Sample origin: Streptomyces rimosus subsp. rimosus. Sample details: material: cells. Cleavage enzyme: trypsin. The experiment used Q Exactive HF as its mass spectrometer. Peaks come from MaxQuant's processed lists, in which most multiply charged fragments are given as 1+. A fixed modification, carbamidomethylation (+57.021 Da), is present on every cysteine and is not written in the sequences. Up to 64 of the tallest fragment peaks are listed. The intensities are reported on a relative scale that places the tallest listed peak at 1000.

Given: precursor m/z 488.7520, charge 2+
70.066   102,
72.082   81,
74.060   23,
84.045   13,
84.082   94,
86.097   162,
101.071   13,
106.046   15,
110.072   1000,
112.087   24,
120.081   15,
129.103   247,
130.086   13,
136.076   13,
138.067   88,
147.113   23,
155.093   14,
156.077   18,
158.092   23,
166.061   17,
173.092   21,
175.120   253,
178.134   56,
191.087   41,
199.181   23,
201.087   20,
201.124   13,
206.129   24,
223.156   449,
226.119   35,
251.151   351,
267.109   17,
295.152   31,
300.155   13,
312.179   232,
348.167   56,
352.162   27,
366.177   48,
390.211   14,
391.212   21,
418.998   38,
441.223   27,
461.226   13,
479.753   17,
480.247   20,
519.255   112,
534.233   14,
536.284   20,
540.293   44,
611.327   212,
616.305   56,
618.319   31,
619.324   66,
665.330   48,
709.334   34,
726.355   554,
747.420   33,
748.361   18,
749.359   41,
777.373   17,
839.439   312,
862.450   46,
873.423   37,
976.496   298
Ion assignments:
175.120 y1
312.179 y2
441.223 y3
540.293 y4
611.327 y5
726.355 y6
839.439 y7
251.151 b2
366.177 b3
536.284 b5
665.330 b6
158.092 y1-NH3
295.152 y2-NH3
709.334 y6-NH3
348.167 b3-H2O
223.156 a2
976.496 prec
267.109 EH internal
300.155 LDA internal
72.082 V immonium
84.045 E-H2O immonium
86.097 L/I immonium
110.072 H immonium
112.087 R-NH3 immonium
Possible identities: {"HLDAVEHR": "confident"}
Calculated monoisotopic mass: 975.4886 Da
Precursor mass error: +0.8 ppm
Backbone bonds with an ion: 7 of 7
Protein: Uncharacterized protein (SRIMR7_33180, A0ABY3ZA75)
Protein positions: 26-33
Order taken from the database: none